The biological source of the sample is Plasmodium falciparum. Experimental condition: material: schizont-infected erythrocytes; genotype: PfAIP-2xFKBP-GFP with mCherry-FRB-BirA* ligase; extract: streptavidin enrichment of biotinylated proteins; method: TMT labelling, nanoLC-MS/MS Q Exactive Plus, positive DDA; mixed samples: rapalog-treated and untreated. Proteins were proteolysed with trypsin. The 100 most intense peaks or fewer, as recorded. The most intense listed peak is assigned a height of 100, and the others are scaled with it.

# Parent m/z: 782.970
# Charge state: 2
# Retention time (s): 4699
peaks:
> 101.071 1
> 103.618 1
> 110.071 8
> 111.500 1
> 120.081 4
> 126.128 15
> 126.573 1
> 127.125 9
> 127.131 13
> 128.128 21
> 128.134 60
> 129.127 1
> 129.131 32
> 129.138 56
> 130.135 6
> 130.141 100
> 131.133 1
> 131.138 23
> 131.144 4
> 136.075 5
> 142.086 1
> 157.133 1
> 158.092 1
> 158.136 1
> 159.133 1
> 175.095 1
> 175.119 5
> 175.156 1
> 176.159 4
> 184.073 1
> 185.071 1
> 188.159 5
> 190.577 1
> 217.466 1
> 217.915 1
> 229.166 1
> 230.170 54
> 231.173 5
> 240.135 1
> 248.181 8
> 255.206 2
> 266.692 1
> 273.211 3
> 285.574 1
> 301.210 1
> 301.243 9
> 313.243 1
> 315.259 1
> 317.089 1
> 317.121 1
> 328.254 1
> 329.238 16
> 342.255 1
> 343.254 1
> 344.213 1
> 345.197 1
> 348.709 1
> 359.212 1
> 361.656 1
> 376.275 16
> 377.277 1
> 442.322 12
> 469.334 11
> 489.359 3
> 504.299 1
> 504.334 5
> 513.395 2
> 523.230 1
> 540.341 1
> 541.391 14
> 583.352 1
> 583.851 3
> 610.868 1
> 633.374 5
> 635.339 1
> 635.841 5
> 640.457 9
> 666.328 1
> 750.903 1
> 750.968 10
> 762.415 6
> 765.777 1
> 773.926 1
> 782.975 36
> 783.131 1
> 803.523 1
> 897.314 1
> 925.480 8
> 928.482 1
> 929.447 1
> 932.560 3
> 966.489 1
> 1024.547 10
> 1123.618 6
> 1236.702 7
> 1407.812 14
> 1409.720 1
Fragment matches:
| m/z | ion |
|---|---|
| 376.28 | y1 |
| 504.33 | y2 |
| 633.37 | y3 |
| 762.42 | y4 |
| 925.48 | y5 |
| 1024.55 | y6 |
| 1123.62 | y7 |
| 1236.70 | y8 |
| 329.24 | b1 |
| 442.32 | b2 |
| 541.39 | b3 |
| 640.46 | b4 |
| 803.52 | b5 |
| 932.56 | b6 |
| 301.24 | a1 |
| 513.40 | a3 |
| 101.07 | Imm-Q |
| 136.08 | Imm-Y |
| 230.17 | tag ion |
| 126.13 | reporter ion |
| 127.13 | reporter ion |
| 127.13 | reporter ion |
| 128.13 | reporter ion |
| 128.13 | reporter ion |
| 129.13 | reporter ion |
| 129.13 | reporter ion |
| 129.14 | reporter ion |
| 130.14 | reporter ion |
| 130.14 | reporter ion |
| 131.13 | reporter ion |
| 131.14 | reporter ion |
| 131.14 | reporter ion |
| 231.17 | tag ion+i |
| 377.28 | y1+i |
Ranking:
1) (tmt)-VLVVYEEQK(tmt) (confidence 99%)
Modified residues: a TMT 6/10/11-plex tag on the N-terminus and a TMT 6/10/11-plex tag on K9 | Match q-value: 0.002 | Protein match: Endoplasmic reticulum chaperone GRP170 (PF3D7_1344200, C0H5H0) | Residues: 562-570 | Stretches of unproven order: none